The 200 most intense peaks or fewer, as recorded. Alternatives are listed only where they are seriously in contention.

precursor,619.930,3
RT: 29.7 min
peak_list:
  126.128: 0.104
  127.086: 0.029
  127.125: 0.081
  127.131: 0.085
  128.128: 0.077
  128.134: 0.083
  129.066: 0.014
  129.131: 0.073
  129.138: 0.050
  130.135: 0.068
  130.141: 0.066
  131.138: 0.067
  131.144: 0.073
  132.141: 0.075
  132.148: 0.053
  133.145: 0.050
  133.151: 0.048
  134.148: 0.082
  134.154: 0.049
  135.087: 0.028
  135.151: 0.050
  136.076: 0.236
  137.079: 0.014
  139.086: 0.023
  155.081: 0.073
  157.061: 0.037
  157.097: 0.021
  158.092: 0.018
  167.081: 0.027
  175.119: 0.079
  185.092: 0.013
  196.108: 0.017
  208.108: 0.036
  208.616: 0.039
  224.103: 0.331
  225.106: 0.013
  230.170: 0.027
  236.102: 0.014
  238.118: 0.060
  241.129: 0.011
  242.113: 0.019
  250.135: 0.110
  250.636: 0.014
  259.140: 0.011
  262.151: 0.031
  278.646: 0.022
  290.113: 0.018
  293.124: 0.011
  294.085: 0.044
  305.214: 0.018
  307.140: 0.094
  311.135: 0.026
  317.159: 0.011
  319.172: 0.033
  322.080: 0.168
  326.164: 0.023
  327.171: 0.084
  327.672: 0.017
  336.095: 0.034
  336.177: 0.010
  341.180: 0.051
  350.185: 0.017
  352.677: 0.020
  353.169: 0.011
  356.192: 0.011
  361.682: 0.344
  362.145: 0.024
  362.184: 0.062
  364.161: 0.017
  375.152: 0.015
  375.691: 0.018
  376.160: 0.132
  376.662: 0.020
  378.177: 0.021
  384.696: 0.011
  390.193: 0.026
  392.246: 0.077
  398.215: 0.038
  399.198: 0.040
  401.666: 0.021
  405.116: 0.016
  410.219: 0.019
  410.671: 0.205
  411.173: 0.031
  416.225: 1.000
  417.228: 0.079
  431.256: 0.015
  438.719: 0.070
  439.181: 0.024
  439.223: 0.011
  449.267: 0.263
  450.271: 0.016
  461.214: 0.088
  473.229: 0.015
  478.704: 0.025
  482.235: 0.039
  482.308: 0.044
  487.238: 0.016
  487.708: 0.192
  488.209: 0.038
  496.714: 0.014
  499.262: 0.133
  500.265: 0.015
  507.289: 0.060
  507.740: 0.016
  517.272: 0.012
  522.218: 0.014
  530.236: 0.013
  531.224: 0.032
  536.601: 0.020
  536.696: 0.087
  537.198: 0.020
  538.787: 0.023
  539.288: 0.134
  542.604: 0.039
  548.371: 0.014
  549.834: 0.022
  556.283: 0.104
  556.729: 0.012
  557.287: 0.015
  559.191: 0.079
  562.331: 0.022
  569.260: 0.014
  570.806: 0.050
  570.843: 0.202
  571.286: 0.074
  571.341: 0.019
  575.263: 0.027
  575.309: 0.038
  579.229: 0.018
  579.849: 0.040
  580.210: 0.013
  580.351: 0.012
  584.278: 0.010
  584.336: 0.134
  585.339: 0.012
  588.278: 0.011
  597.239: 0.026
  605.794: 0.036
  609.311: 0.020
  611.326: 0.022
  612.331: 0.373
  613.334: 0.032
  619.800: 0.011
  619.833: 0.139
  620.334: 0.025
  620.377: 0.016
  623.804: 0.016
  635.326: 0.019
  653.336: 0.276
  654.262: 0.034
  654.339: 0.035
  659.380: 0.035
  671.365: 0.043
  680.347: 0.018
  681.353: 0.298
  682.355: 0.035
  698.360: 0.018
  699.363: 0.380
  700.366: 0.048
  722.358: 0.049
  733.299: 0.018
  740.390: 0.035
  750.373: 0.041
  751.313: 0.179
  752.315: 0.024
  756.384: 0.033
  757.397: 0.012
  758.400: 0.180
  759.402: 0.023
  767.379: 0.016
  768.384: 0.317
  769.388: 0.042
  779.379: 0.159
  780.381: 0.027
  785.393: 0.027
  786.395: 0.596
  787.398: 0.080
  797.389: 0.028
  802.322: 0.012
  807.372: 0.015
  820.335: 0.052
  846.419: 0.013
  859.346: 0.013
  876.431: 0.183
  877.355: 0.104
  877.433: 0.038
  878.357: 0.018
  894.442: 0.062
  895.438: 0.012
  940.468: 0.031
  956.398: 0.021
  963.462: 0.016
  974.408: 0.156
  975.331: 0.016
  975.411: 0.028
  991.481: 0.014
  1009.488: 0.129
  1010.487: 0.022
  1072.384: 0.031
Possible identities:
- (tmtpro)-SGYSSPGS(ph)PGT(ph)PGSR (confidence 99%)
Modifications: a TMTpro tag on the N-terminus, phosphorylation on S8 and phosphorylation on T11 | Molecular formula: C65[13C]7H115N19[15N]2O32P2 | Explained intensity: 71% | Bond coverage: 14 of 14 | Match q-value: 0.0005 | Source protein: Microtubule-associated protein tau (MAPT, P10636) | Species: Homo sapiens | Observed mass: 1856.768 Da
Peak annotations:
416.225 y4+
786.395 b5+
699.363 b4+
612.331 b3+
224.103 internal SPG-H2O
768.384 b5-H2O+
681.353 b4-H2O+
653.336 y7-H3PO4+
449.267 b2+
136.076 imm(Y)
410.671 y8-H3PO4++
487.708 y10-H3PO4++
758.400 a5+
751.313 y7+
322.080 internal PGS(ph)
974.408 y10-H3PO4+
584.336 a3+
499.262 y5-H3PO4+
376.160 y7++
1009.488 b8-H3PO4+
250.135 y5-H3PO4++
126.128 reporter
877.355 y9-H3PO4+
556.283 y6-H3PO4+
536.696 y10++
127.131 reporter
327.171 y7-H3PO4++
128.134 reporter
134.148 reporter
127.125 reporter
787.398 b5+ M+1
175.119 y1+
417.228 y4+ M+1
392.246 b1+
128.128 reporter
132.141 reporter
129.131 reporter
131.144 reporter
155.081 internal PG
130.135 reporter
131.138 reporter
130.141 reporter
132.148 reporter
820.335 y8-H3PO4+
133.145 reporter
129.138 reporter
135.151 reporter
134.154 reporter
700.366 b4+ M+1
133.151 reporter
671.365 a4+
769.388 b5-H2O+ M+1
399.198 y4-NH3+
208.616 y4++
398.215 y4-H2O+
488.209 y10-H3PO4++ M+1
682.355 b4-H2O+ M+1
654.339 y7-H3PO4+ M+1
336.095 internal PGT(ph)
654.262 y6+
319.172 y3+
613.334 b3+ M+1
531.224 y11-H3PO4++
940.468 b7+
1072.384 y10+
411.173 y8-H3PO4++ M+1
262.151 y2+
127.086 internal PG-CO
975.411 y10-H3PO4+ M+1
167.081 internal SP-H2O
597.239 y5+
439.181 y9-H3PO4++
752.315 y7+ M+1
759.402 a5+ M+1
1010.487 b8-H3PO4+ M+1
278.646 y6-H3PO4++
157.097 internal SP-CO
376.662 y7++ M+1
537.198 y10++ M+1
242.113 internal SPG
733.299 y7-H2O+
579.229 y5-H2O+
305.214 cleaved tag
158.092 y1-NH3+
878.357 y9-H3PO4+ M+1
327.672 y7-H3PO4++ M+1
450.271 b2+ M+1
975.331 y9+
500.265 y5-H3PO4+ M+1
557.287 y6-H3PO4+ M+1
431.256 b2-H2O+
250.636 y5-H3PO4++ M+1
137.079 imm(Y) M+1
225.106 internal SPG-H2O M+1
185.092 internal SP
580.210 y11++
585.339 a3+ M+1

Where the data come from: The specimen is from Homo sapiens. The sample: run type: fraction series; extract: Fe-NTA phosphopeptide enrichment; fraction: 19. Enzyme: trypsin. Instrument and fragmentation method: Orbitrap Ascend, HCD.